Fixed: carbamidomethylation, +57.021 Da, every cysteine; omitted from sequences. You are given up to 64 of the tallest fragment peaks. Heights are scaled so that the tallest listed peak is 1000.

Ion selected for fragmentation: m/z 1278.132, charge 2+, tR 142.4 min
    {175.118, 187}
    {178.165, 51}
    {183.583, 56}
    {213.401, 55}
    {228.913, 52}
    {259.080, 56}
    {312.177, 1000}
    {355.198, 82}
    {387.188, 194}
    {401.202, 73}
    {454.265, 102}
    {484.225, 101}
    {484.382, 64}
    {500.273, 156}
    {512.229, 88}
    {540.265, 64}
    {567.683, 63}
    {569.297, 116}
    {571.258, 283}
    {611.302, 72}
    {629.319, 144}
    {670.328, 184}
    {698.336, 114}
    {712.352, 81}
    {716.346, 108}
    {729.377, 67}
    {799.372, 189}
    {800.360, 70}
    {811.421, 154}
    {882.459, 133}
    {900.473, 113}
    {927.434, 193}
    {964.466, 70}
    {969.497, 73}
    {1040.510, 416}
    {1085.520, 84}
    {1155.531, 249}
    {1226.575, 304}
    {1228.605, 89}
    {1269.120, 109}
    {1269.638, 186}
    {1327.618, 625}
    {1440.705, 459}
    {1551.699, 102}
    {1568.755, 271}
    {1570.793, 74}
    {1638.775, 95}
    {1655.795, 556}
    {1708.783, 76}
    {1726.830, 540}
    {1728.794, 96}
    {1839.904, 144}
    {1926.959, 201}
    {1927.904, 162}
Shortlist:
1. TAVDLESLASQLTADLQEVSGDHR 0.99
Mods: none | Formula: C106H175N31O42 | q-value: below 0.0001 | Protein match: Retinol-binding protein 3 (RBP3, P10745) | Residues: 675-698
What each peak is:
m/z 175.118: y1+
m/z 312.177: y2+
m/z 484.225: y4+
m/z 571.258: y5+
m/z 670.328: y6+
m/z 799.372: y7+
m/z 927.434: y8+
m/z 1040.510: y9+
m/z 1155.531: y10+
m/z 1226.575: y11+
m/z 1327.618: y12+
m/z 1440.705: y13+
m/z 1568.755: y14+
m/z 1655.795: y15+
m/z 1726.830: y16+
m/z 1839.904: y17+
m/z 1926.959: y18+
m/z 387.188: b4+
m/z 500.273: b5+
m/z 629.319: b6+
m/z 716.346: b7+
m/z 900.473: b9+
m/z 712.352: y13-NH3++
m/z 1638.775: y15-NH3+
m/z 611.302: b6-H2O+
m/z 698.336: b7-H2O+
m/z 811.421: b8-H2O+
m/z 882.459: b9-H2O+
m/z 969.497: b10-H2O+
m/z 1269.120: prec-H2O++
m/z 1269.638: prec-NH3++
m/z 401.202: ESLA internal

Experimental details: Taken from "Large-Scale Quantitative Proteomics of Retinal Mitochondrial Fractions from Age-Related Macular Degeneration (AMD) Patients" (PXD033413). Material from Homo sapiens was analysed. The sample: material: retinal pigment epithelium, organelle-enriched fraction; clinical group: no AMD (Minnesota Grading System stage 1). Digestion protease: trypsin. The instrument in this experiment was Orbitrap Fusion Lumos.